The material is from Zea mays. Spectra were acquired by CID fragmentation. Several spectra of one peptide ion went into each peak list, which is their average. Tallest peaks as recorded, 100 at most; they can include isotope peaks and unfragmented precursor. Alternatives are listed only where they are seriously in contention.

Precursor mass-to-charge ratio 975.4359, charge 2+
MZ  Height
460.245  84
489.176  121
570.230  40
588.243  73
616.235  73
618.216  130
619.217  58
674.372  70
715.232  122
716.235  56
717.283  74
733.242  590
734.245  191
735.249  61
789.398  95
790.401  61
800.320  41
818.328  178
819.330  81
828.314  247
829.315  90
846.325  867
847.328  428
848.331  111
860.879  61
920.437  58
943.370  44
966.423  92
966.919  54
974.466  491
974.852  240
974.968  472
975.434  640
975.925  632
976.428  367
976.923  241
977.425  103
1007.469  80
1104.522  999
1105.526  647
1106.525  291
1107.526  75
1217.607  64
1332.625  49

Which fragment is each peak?
460.245 y4 | 674.372 y6 +TL | 789.398 y7 +D | 920.437 y8 +M | 1007.469 y9 +S | 1104.522 y10 +P | 1217.607 y11 +I | 1332.625 y12 +D | 489.176 b4 | 618.216 b5 +E | 733.242 b6 +D | 846.325 b7 +I | 943.370 b8 +P | 715.232 b6-18 | 828.314 b7-18 | 818.328 a7 | 966.423 p-18^2 | 975.434 p^2 | 619.217 b5 isotope | 716.235 b6-18 isotope | 734.245 b6 isotope | 735.249 b6 2nd isotope | 790.401 y7 isotope | 819.330 a7 isotope | 829.315 b7-18 isotope | 847.328 b7 isotope | 848.331 b7 2nd isotope | 966.919 p-18^2 isotope | 975.925 p^2 isotope | 976.428 p^2 2nd isotope | 976.923 p^2 3rd isotope | 1105.526 y10 isotope | 1106.525 y10 2nd isotope | 1107.526 y10 3rd isotope

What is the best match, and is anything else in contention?
TEEEEDIPSMDTLDIGR (99%)

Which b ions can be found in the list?
b4, b5, b6, b7 and b8.

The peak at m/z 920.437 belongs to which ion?
That's y8 at m/z 920.437, in other words the last 8 residues (MDTLDIGR), charge 1+.